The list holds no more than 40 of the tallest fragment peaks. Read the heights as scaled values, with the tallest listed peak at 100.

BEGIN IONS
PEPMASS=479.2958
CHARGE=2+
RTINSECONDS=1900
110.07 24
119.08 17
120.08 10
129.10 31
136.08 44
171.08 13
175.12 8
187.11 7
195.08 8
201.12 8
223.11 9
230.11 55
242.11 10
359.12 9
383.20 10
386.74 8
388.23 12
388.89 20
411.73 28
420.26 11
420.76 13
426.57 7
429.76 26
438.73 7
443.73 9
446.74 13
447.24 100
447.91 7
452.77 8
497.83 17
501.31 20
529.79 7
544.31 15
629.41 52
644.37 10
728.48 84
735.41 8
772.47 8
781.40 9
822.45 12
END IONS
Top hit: TQVKLRNV
ID confidence: moderate
Alternatives: TQVKIRNV, very weak
Mass alone cannot separate the I and L versions.
Annotated peaks, taking the likeliest candidate: 230.11 b2; 388.23 y3; 420.26 y7-NH3(2+); 420.76 b7(2+); 501.31 y4; 629.41 y5; 728.48 y6

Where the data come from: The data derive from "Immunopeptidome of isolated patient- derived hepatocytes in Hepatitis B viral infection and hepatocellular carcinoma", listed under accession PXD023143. The sample analysed here came from Homo sapiens. Recorded for this sample: extract: HLA-I bound peptides (immunoprecipitation). Proteolytic digestion was not part of the sample preparation. Tandem mass spectra were obtained on Orbitrap Fusion Lumos by means of HCD fragmentation.